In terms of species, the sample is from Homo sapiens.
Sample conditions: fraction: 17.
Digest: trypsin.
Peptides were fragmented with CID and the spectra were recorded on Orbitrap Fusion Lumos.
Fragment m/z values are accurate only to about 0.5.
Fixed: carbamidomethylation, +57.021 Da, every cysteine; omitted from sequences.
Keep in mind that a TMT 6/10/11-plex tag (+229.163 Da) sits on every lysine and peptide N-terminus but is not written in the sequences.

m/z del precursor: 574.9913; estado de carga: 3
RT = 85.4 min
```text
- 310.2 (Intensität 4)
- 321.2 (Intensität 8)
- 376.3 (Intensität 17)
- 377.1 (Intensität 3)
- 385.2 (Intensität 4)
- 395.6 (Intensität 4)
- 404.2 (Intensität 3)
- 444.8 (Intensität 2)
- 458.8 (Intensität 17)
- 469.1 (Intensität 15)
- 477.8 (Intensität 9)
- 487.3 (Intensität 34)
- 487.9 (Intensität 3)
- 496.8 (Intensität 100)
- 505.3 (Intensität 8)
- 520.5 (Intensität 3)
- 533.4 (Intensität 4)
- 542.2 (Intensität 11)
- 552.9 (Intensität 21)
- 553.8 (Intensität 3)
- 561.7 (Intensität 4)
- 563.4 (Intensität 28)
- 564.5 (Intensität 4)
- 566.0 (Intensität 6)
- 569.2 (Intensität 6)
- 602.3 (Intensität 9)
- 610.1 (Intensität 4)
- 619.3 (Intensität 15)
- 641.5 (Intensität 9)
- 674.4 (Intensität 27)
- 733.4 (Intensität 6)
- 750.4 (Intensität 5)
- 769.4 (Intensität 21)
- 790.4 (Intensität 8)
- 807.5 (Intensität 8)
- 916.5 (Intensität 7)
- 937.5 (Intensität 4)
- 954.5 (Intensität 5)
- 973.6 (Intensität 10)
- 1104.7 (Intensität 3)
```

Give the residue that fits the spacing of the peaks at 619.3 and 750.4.
A difference of 131.1 is observed; it matches methionine (M), residue mass 131.0.

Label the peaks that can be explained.
mz,ion
376.3,y1
505.3,y2
619.3,y3
310.2,y3^2
750.4,y4
807.5,y5
404.2,y5^2
954.5,y6
477.8,y6^2
641.5,b4
321.2,b4^2
769.4,b5
385.2,b5^2
916.5,b6
458.8,b6^2
973.6,b7
487.3,b7^2
1104.7,b8
552.9,b8^2
674.4,b10^2
602.3,y3-NH3
733.4,y4-NH3
790.4,y5-NH3
937.5,y6-NH3
542.2,y7^2 or b3
377.1,y1 M+1

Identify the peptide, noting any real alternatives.
AQIVQFGMNEK
Confidence in the match: 0.99

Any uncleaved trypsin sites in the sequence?
No.

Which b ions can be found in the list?
b4, b5, b6, b7, b8 and b10.

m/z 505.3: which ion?
m/z 505.3 is labelled y2, which refers to the last 2 residues (EK), charge 1+.

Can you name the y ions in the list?
y1, y2, y3, y4, y5 and y6.